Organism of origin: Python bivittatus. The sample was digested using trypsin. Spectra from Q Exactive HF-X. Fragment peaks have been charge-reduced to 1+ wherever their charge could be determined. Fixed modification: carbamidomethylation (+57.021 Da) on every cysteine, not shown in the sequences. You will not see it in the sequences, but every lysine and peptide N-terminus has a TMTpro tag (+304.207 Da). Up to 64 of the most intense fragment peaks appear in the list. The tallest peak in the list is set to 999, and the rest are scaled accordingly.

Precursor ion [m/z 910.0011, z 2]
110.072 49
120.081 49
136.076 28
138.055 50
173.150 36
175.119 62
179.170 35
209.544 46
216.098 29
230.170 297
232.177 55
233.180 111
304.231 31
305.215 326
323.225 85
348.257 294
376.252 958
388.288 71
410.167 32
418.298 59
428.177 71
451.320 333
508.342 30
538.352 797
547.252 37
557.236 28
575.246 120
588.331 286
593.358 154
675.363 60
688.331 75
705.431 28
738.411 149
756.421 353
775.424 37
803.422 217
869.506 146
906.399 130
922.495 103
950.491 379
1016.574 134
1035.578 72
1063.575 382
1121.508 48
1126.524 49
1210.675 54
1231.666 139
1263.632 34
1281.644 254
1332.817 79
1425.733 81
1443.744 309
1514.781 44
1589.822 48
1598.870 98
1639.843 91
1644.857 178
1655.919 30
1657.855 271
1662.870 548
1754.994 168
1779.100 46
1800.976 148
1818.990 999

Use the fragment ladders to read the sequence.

Charge 2+ and m/z 910.0011 put the neutral mass of the precursor at 1817.988 Da.

The y ions, taken from the C-terminus, build up from water plus a proton (19.018):
y1 451.320: +432.302 = K(+304.21)
y2 538.352: +87.032 = S
y ion 756.421: +218.069 = maybe A + M(+15.99), or M + S; order not shown
y ion 869.506: +113.085 = L/I
y ion 1016.574: +147.068 = F
y ion 1231.666: +215.092 = maybe N + T, or Q + S; order not shown
y ion 1443.744: +212.078 = maybe D + P; order not shown
The gap from the last y ion to the whole peptide (MH+) is 375.25, which corresponds to A with the terminal +304.21

b series (read from the N-terminus; start 1.007, a proton):
b1 376.252: +375.245 = A with the terminal +304.21
b3 588.331: +212.079 = maybe D + P; order not shown
b4 675.363: +87.032 = S
b5 803.422: +128.059 = Q
b6 950.491: +147.069 = F
b7 1063.575: +113.084 = L/I
b ion 1281.644: +218.069 = maybe A + M(+15.99), or M + S; order not shown
From the end of the b ladder to the whole peptide (MH+, less water): 519.34 = maybe K(+304.21) + S; order not shown

From these steps alone: A<gap 212.079>SQFL<gap 218.069>SK. Mass does not tell L from I, so L stands for either.

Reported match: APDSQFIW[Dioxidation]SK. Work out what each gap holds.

212.079 = PD (calculated 212.080)
218.069 = W[Dioxidation] (calculated 218.069)
Calculated mass 1817.981 Da; observed 1817.988 Da.

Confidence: 90%
Marked peaks: F immonium at 120.081 | int SQ at 216.098 | intact tag at 305.215 | a1 at 348.257 | b1 at 376.252 | int PDSQ at 428.177 | y1 at 451.320 | y2 at 538.352 | int PDSQF at 575.246 | b3 at 588.331 | b4 at 675.363 | int PDSQFI at 688.331 | y3-H2O at 738.411 | y3 at 756.421 | a5 at 775.424 | b5 at 803.422 | y4 at 869.506 | a6 at 922.495 | b6 at 950.491 | y5 at 1016.574 | a7 at 1035.578 | b7 at 1063.575 | y7 at 1231.666 | b8-H2O at 1263.632 | b8 at 1281.644 | y9-H2O at 1425.733 | y9 at 1443.744 | p at 1818.990